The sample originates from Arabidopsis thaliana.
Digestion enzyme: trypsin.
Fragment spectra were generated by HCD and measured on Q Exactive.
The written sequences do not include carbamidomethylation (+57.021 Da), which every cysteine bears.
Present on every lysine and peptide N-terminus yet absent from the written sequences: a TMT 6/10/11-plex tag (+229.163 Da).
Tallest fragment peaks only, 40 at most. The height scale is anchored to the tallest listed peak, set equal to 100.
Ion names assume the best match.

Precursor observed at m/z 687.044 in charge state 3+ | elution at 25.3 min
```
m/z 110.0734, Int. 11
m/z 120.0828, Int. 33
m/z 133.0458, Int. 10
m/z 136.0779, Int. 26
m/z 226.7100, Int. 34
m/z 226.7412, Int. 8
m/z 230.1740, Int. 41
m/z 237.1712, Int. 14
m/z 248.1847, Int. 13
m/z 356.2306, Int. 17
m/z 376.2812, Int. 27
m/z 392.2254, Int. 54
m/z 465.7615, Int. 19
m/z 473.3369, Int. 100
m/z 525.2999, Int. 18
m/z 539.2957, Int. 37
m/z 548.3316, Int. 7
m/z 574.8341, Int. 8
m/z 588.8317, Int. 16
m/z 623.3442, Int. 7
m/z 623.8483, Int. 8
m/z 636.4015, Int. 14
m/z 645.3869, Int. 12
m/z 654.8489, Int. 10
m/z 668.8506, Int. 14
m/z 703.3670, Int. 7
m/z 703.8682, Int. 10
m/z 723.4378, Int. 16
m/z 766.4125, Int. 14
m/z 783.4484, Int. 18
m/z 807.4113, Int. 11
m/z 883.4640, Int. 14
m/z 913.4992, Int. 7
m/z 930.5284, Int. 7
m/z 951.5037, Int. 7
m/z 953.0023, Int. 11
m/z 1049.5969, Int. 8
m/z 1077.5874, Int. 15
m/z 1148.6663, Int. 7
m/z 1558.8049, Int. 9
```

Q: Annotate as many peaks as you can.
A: [(120.0828, "imm(F)"), (133.0458, "imm(C(cam))"), (136.0779, "imm(Y)"), (230.1740, "whole tag"), (237.1712, "y2++"), (376.2812, "y1"), (392.2254, "b5++"), (465.7615, "b6++"), (473.3369, "y2"), (539.2957, "b7++"), (588.8317, "b8++"), (636.4015, "y3"), (668.8506, "b9++"), (703.3670, "b10-H2O++"), (703.8682, "b10-H2O++ 13C"), (723.4378, "y4"), (766.4125, "b5-NH3"), (783.4484, "b5"), (883.4640, "y5"), (913.4992, "b6-NH3"), (930.5284, "b6"), (1049.5969, "a7"), (1077.5874, "b7")]

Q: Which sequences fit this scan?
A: ARPNDFFVCSYPK (almost certain)

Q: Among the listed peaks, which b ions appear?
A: b5, b6, b7, b8 and b9.

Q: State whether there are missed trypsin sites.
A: None present.

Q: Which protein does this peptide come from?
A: Cytosolic sulfotransferase 17 (SOT17, Q9FZ80), residues 77 to 89; it is shared, with other genes numbering 1.